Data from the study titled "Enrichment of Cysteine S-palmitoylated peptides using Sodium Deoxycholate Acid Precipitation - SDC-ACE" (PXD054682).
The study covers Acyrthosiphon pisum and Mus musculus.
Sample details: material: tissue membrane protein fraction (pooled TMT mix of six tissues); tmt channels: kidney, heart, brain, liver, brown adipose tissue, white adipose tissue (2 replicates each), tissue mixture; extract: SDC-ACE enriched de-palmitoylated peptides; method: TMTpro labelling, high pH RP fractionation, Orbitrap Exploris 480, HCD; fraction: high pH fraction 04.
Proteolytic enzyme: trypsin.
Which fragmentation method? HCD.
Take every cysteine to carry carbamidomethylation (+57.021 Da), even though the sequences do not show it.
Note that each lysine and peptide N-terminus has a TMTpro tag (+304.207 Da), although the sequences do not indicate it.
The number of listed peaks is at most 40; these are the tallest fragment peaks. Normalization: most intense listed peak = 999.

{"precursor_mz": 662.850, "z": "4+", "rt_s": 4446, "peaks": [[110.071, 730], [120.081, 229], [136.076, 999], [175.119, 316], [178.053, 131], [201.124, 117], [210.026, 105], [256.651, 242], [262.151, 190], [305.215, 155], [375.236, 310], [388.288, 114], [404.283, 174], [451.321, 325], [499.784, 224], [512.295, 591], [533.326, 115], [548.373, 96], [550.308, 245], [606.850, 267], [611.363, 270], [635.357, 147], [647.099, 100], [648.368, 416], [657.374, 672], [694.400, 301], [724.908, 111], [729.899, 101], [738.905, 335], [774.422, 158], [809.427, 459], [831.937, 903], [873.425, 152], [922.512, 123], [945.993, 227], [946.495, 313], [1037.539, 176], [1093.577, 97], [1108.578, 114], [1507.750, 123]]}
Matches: {"VPRPEDTLTYADLDM[+15.9949]VHLSR": "99%"}
Modified residues: oxidation on M15 | Calculated mass: 2647.3600 Da | Matched intensity: 85% | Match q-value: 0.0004 | Order taken from the database: P2-D6
Labelled peaks: imm(H) (110.071), imm(Y) (136.076), y1 (175.119), LS internal (201.124), y4++ (256.651), y2 (262.151), cleaved tag (305.215), y3 (375.236), b1 (404.283), b6++ (499.784), y4 (512.295), b7++ (550.308), b8++ (606.850), y5 (611.363), b9-H2O++ (648.368), b9++ (657.374), y6-CH4SO (694.400), b10-H2O++ (729.899), b10++ (738.905), b11++ (774.422), y7-CH4SO (809.427), b12++ (831.937), y7 (873.425), y8-CH4SO (922.512), b14++ (945.993), b14++ 13C (946.495), y9-CH4SO (1037.539), y10-CH4SO (1108.578)